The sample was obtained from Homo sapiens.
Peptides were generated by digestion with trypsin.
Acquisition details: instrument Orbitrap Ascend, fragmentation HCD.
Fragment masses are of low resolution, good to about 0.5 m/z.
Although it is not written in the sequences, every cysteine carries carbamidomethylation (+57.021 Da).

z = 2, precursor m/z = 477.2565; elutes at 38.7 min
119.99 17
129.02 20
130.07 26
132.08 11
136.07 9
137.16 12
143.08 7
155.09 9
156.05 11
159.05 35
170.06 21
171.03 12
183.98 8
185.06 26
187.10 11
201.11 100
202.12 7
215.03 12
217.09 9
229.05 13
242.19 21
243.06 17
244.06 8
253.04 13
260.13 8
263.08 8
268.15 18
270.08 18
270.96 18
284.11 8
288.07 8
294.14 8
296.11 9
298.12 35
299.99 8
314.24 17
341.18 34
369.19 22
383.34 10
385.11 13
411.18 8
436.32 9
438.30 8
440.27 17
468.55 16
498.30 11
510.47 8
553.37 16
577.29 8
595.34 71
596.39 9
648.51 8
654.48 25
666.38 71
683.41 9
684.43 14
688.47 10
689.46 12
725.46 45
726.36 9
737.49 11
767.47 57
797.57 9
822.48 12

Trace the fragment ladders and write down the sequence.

Precursor at m/z 477.2565 and 2+, hence neutral mass 952.498 Da.

y series, C-terminal end first, starting from the mass of water plus a proton (19.018):
y? 185.06: +166.04 = a gap of unknown composition
y? 298.12: +113.06 = L/I
y? 369.19: +71.07 = A
y? 498.30: +129.11 = E
y? 595.34: +97.04 = P
y? 666.38: +71.04 = A
y? 767.47: +101.09 = T
Intact peptide (MH+) less the final y ion: 186.04 = W

Sequence with mass gaps: WTAPEAL[166.04]. Mass does not tell L from I, so L stands for either.

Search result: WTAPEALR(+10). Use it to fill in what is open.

R(+10) accounts for the 166.04 gap (calc. 166.109).
Peptide mass: 952.501 Da (calculated).

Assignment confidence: near certain, 98%
Assigned peaks: 185.06 y1; 260.13 a2; 270.08 b2-H2O; 288.07 b2; 298.12 y2; 341.18 b3-H2O; 369.19 y3; 498.30 y4; 577.29 y5-H2O; 595.34 y5; 596.39 y5 iso1; 666.38 y6; 767.47 y7